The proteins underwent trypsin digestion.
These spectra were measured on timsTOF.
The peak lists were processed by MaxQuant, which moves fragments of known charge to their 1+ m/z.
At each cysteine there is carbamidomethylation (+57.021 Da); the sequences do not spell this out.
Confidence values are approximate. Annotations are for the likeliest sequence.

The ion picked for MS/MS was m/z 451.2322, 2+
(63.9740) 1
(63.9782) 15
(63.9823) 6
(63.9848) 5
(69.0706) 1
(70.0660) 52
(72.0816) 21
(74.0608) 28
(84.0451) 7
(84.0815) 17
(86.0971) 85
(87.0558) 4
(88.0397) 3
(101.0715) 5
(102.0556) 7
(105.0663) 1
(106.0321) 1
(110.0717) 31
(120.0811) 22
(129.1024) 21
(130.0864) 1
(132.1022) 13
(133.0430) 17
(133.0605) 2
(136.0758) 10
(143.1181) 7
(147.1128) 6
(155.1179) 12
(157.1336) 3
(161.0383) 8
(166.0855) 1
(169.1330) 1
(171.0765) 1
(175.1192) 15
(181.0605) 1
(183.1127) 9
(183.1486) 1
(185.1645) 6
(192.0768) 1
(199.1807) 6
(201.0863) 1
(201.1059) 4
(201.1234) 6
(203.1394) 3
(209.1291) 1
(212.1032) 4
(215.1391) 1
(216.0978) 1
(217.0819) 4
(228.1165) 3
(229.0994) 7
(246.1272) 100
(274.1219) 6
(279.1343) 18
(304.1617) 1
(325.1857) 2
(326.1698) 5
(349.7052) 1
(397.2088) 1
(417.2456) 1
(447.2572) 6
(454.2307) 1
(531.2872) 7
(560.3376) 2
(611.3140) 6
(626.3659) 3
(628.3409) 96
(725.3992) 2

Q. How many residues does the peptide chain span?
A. Length: 7 residues.

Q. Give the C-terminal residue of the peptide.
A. Arginine [R].

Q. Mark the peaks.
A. 175.1192 y1; 304.1617 y2; 417.2456 y3; 531.2872 y4; 628.3409 y5; 274.1219 b2; 611.3140 y5-NH3; 133.0430 a1; 246.1272 a2; 212.1032 internal-PN; 325.1857 internal-LPN; 454.2307 internal-PNLE; 70.0660 imm(P); 84.0451 imm(E-H2O); 86.0971 imm(L/I); 87.0558 imm(N); 102.0556 imm(E)

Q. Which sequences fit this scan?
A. {"CLPNLER": 0.98}

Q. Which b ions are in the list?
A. b2.

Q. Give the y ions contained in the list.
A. y1, y2, y3, y4 and y5.

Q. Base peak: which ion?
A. Peak at m/z 246.1272, assigned a2: the first 2 residues (CL), charge 1+, minus CO.